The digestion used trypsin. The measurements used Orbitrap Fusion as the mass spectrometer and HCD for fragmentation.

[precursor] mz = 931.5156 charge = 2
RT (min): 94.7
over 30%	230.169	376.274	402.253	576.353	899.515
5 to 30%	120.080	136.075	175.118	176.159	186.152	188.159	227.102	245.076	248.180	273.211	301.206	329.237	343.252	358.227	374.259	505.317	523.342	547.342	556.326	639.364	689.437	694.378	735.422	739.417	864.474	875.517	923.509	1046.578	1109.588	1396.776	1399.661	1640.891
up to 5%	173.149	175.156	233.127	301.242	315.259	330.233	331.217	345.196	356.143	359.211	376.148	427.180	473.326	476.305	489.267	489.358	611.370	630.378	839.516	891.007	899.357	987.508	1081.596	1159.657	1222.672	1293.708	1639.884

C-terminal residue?
Lysine [K].

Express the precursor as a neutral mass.
A neutral mass of 1861.017 Da follows from (m/z − 1.00728) × 2.

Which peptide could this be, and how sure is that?
[TMT6plex]-ATPGM[Oxidation]LGNWIAEK[TMT6plex] (0.99)

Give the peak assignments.
230.169 -> cleaved tag | 273.211 -> a1 | 301.206 -> b1 | 374.259 -> a2 | 376.274 -> y1 | 402.253 -> b2 | 505.317 -> y2 | 556.326 -> b4 | 576.353 -> y3 | 639.364 -> b5-CH4SO | 689.437 -> y4 | 875.517 -> y5 | 899.515 -> precursor-CH4SO 2+ | 923.509 -> b8-CH4SO | 987.508 -> b8 | 1046.578 -> y7 | 1109.588 -> b9-CH4SO | 1159.657 -> y8 | 1222.672 -> b10-CH4SO | 1293.708 -> b11-CH4SO | 1396.776 -> y11-CH4SO

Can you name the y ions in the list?
y1, y2, y3, y4, y5, y7 and y8.

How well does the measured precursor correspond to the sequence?
Calculated m/z 931.5160 implies an error of -0.4 ppm.